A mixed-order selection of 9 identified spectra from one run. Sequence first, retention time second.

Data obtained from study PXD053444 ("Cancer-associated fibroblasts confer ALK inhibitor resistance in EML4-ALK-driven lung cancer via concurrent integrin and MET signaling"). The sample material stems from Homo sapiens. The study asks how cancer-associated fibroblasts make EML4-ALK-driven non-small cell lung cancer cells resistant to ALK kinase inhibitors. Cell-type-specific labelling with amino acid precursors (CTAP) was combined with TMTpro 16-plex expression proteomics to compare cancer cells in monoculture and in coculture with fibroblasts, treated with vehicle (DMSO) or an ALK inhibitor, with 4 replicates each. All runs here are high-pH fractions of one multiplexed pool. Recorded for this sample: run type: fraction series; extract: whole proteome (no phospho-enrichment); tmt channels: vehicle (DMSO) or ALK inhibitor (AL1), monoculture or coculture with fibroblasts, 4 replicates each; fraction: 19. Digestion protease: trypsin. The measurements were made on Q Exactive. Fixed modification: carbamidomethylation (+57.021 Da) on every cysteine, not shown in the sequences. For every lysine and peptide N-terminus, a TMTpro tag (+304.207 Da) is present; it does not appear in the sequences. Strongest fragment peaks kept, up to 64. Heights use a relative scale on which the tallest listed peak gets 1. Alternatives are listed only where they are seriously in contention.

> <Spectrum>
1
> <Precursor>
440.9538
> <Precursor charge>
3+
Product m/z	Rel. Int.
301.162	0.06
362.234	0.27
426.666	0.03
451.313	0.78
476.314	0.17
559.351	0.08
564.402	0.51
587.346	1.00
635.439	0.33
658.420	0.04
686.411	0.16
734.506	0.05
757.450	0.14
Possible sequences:
* GPQVALK	confident
Peak annotations:
ion	m/z
b1	362.23
y1	451.31
a3	559.35
y2	564.40
b3	587.35
y3	635.44
a4	658.42
b4	686.41
y4	734.51
b5	757.45
Recorded at 44.1 min

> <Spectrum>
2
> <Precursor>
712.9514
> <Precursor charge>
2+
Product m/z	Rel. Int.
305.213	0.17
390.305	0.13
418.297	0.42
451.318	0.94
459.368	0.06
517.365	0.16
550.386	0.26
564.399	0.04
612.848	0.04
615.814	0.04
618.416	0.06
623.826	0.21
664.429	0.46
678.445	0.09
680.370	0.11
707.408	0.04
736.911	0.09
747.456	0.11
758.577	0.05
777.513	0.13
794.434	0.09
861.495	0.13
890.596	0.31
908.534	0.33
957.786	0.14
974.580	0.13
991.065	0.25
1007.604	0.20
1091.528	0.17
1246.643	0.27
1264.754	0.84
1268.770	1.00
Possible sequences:
* LVTENLK	confident
Peak annotations:
ion	m/z
tag ion	305.21
a1	390.31
b1	418.30
y1	451.32
b2	517.37
y2	564.40
b3	618.42
y3	678.45
b4	747.46
b5	861.50
y5	908.53
b6	974.58
y6	1007.60
Recorded at 50.7 min

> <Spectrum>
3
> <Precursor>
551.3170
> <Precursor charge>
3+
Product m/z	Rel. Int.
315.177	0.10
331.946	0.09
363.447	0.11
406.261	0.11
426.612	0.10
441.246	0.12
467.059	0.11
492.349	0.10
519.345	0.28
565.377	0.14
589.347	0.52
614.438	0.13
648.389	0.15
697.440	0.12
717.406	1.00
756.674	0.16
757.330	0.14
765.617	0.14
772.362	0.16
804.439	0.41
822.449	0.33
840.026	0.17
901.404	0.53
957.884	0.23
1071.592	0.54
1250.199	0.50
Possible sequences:
* TLESSIQGLRIM	confident
Peak annotations:
ion	m/z
b1	406.26
b2	519.35
y5	589.35
b3	648.39
y6	717.41
b5-H2O	804.44
b5	822.45
Recorded at 67.6 min

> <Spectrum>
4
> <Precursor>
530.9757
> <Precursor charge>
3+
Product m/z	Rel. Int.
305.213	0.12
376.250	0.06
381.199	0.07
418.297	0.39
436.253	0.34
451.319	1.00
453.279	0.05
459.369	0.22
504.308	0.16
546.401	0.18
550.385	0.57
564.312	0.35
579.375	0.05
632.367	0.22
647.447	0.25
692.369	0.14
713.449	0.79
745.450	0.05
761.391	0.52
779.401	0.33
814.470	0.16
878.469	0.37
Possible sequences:
* MQQSVYVK	confident
Peak annotations:
ion	m/z
tag ion	305.21
b1	436.25
y1	451.32
y2	550.39
b2	564.31
b3	692.37
y3	713.45
b4-H2O	761.39
b4	779.40
b5	878.47
Recorded at 45.5 min

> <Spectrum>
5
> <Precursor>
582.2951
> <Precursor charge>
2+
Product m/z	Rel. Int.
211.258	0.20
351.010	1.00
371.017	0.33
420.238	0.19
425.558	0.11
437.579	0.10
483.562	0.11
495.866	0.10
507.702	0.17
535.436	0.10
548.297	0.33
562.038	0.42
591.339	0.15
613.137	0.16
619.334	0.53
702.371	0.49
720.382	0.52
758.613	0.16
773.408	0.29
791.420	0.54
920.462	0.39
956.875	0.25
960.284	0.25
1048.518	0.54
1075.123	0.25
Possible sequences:
* DQATAEQP	confident
Peak annotations:
ion	m/z
b1	420.24
b2	548.30
a3	591.34
b3	619.33
b4-H2O	702.37
b4	720.38
b5-H2O	773.41
b5	791.42
b6	920.46
b7	1048.52
Recorded at 31.1 min

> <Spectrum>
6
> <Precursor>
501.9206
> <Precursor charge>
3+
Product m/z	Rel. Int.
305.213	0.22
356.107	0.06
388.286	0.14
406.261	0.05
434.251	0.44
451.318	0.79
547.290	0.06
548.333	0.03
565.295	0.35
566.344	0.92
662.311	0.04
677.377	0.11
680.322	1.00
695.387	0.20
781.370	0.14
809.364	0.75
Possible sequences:
* EMDEEDK	confident
Peak annotations:
ion	m/z
tag ion	305.21
a1	406.26
b1	434.25
y1	451.32
b2-H2O	547.29
y2-H2O	548.33
b2	565.30
y2	566.34
b3-H2O	662.31
y3-H2O	677.38
b3	680.32
y3	695.39
a4	781.37
b4	809.36
Recorded at 36.4 min

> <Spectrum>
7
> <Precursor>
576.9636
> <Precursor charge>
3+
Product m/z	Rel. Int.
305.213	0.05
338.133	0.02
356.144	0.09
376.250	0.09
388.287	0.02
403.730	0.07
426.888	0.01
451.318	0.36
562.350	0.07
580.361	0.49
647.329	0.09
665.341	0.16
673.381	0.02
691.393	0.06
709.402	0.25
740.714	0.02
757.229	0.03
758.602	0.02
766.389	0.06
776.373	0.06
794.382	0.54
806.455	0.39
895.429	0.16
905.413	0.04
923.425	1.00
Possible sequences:
* ASDSEEPEEK	confident
Peak annotations:
ion	m/z
tag ion	305.21
internal EEP-H2O	338.13
internal EEP	356.14
b1	376.25
y4^2	403.73
y1	451.32
y2-H2O	562.35
y2	580.36
b4-H2O	647.33
b4	665.34
y3-H2O	691.39
y3	709.40
a5	766.39
b5-H2O	776.37
b5	794.38
y4	806.46
a6	895.43
b6-H2O	905.41
b6	923.43
Recorded at 32.7 min

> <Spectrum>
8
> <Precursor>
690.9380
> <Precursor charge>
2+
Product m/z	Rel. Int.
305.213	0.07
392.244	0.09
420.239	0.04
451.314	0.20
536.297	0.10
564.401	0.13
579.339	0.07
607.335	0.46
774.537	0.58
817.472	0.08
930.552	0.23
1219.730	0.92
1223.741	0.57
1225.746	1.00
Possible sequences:
* SGSAPILK	confident
Peak annotations:
ion	m/z
tag ion	305.21
b1	392.24
y1	451.31
b3	536.30
y2	564.40
a4	579.34
b4	607.34
y4	774.54
b6	817.47
b7	930.55
Recorded at 43.5 min

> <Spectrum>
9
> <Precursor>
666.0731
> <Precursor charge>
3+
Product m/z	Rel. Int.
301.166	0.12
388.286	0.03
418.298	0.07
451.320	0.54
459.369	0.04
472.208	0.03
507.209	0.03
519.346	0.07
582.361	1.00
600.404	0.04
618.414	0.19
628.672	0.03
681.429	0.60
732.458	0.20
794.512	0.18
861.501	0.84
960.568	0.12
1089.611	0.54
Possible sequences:
* ITVNEVELLVMK	confident
Peak annotations:
ion	m/z
b1	418.30
y1	451.32
b2	519.35
y2	582.36
b3-H2O	600.40
b3	618.41
y3	681.43
b4	732.46
y4	794.51
b5	861.50
b6	960.57
b7	1089.61
Recorded at 79.5 min